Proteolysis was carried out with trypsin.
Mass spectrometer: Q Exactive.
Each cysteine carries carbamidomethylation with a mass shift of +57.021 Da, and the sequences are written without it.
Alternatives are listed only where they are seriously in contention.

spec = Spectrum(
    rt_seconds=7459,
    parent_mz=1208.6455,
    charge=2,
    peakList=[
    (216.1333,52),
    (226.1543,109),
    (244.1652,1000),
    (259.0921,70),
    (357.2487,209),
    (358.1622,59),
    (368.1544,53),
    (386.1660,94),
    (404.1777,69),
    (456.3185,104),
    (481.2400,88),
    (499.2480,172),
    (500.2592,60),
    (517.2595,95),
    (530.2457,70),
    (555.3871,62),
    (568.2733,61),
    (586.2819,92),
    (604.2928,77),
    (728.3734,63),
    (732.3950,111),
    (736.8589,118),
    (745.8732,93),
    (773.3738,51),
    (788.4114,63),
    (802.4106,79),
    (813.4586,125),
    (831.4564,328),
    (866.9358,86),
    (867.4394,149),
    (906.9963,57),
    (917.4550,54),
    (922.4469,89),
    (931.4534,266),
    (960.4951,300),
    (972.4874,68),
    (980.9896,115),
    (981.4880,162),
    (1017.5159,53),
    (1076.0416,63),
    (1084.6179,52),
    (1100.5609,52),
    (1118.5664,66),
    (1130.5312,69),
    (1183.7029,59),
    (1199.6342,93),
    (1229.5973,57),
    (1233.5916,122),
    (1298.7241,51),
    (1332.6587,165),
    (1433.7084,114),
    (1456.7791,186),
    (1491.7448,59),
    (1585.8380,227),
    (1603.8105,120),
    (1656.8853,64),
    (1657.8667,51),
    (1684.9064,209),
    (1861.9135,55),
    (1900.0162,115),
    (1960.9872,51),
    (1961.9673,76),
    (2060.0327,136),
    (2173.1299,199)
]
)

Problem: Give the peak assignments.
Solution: 244.1652 [y2 +PK], 357.2487 [y3 +I], 456.3185 [y4 +V], 555.3871 [y5 +V], 813.4586 [y7 +EE], 1084.6179 [y10 +TGI], 1183.7029 [y11 +V], 1298.7241 [y12 +D], 1456.7791 [y14 +GT], 1585.8380 [y15 +E], 1684.9064 [y16 +V], 906.9963 [y17++ +K], 1900.0162 [y18 +S], 404.1777 [b5], 517.2595 [b6 +L], 604.2928 [b7 +S], 732.3950 [b8 +K], 831.4564 [b9 +V], 960.4951 [b10 +E], 1017.5159 [b11 +G], 1118.5664 [b12 +T], 1233.5916 [b13 +D], 1332.6587 [b14 +V], 1433.7084 [b15 +T], 745.8732 [b16++ +G], 1603.8105 [b17 +I], 802.4106 [b17++], 866.9358 [b18++ +E], 1861.9135 [b19 +E], 931.4534 [b19++], 1960.9872 [b20 +V], 980.9896 [b20++], 2060.0327 [b21 +V], 2173.1299 [b22 +I], 226.1543 [y2-H2O], 386.1660 [b5-H2O], 499.2480 [b6-H2O], 586.2819 [b7-H2O], 1100.5609 [b12-H2O], 736.8589 [b16-H2O++], 922.4469 [b19-H2O++], 972.4874 [b20-NH3++], 1199.6342 [precursor-H2O++], 216.1333 [internal SK], 259.0921 [internal EE], 358.1622 [internal EEV], 867.4394 [b18++ iso1], 981.4880 [b20++ iso1]

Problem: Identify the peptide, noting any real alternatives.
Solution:
#1 SGSATLSKVEGTDVTGIEEVVIPK - 99%

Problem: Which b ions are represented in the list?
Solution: b5, b6, b7, b8, b9, b10, b11, b12, b13, b14, b15, b16, b17, b18, b19, b20, b21 and b22.

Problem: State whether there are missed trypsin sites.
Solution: 1 left uncut: after K8.